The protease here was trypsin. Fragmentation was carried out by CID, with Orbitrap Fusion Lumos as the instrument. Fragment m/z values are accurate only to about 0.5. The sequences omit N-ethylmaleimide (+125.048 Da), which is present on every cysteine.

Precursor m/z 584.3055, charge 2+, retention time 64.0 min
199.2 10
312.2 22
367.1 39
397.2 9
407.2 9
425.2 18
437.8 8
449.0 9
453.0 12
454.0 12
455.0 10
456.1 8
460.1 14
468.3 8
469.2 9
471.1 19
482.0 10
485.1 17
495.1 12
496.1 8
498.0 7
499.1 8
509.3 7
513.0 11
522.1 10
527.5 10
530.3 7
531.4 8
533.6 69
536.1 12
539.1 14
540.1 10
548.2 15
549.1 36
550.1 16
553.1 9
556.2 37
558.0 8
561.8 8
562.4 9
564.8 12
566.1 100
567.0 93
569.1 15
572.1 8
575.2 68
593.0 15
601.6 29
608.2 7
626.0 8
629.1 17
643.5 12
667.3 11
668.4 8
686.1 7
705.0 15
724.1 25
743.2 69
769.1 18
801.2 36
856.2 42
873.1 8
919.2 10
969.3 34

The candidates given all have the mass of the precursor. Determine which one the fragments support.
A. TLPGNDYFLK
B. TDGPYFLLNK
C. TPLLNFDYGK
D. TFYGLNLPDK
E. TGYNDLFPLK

Option C.

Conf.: near certain, 99%
Assignments: 533.6 = y9++ | 743.2 = y6+ | 575.2 = prec-H2O++ | 856.2 = y7+ | 367.1 = y3+ | 801.2 = b7+ | 969.3 = y8+ | 312.2 = b3+ | 425.2 = b4+ | 629.1 = y5+ | 485.1 = y8++ | 539.1 = b5+ | 522.1 = b5-NH3+ | 482.0 = y4+ | 407.2 = b4-H2O+ | 397.2 = a4+ | 686.1 = b6+